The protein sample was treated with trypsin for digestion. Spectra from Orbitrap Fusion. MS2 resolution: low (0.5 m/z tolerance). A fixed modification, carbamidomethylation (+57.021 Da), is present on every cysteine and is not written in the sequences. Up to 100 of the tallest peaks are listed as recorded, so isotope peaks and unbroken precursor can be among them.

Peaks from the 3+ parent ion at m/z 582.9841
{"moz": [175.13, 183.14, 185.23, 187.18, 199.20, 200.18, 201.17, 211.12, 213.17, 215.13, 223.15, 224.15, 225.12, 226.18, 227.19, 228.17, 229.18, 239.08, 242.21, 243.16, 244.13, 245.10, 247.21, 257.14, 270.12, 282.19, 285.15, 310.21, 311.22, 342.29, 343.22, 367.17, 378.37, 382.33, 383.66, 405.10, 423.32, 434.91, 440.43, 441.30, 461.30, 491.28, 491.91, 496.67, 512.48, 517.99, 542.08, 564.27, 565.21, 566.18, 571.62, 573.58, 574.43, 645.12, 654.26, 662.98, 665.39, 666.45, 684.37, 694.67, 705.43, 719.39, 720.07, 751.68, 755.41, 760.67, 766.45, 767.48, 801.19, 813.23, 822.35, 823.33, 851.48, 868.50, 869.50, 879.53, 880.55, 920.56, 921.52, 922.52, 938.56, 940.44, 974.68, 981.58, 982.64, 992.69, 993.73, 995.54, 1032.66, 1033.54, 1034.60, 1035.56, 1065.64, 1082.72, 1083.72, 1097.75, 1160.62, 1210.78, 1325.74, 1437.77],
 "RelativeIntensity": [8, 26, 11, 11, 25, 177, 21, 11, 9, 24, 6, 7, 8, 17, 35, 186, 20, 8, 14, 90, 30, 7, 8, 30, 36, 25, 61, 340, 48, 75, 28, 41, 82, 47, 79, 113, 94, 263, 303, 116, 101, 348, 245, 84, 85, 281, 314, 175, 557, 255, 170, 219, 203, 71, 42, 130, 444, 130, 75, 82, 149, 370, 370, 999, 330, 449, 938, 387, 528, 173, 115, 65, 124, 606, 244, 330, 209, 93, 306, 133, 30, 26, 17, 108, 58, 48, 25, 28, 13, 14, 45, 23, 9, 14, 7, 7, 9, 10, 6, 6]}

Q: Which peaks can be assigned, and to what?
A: 310.21 -> y2 +YK | 423.32 -> y3 +L | 665.39 -> y5 +NQ | 766.45 -> y6 +T | 383.66 -> y6 2+ | 879.53 -> y7 +L | 440.43 -> y7 2+ | 992.69 -> y8 +L | 496.67 -> y8 2+ | 760.67 -> y13 2+ | 228.17 -> b2 +NI | 342.29 -> b3 +N | 285.15 -> b5 2+ +VQ | 684.37 -> b6 +D | 755.41 -> b7 +A | 378.37 -> b7 2+ | 868.50 -> b8 +L | 434.91 -> b8 2+ | 981.58 -> b9 +L | 491.28 -> b9 2+ | 542.08 -> b10 2+ +T | 662.98 -> b12 2+ +NQ | 1437.77 -> b13 +L | 719.39 -> b13 2+ | 801.19 -> b14 2+ +Y | 851.48 -> b8-NH3 | 200.18 -> a2 | 666.45 -> y5 13C | 767.48 -> y6 13C | 869.50 -> b8 13C | 880.55 -> y7 13C | 982.64 -> b9 13C | 993.73 -> y8 13C

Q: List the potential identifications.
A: {"NINVQDALLTNQLYK": "secure"}

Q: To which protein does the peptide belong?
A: Transcription regulatory protein SNF2 (SNF2, P22082), residues 573 to 587.

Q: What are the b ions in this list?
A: b2, b3, b5, b6, b7, b8, b9, b10, b12, b13 and b14.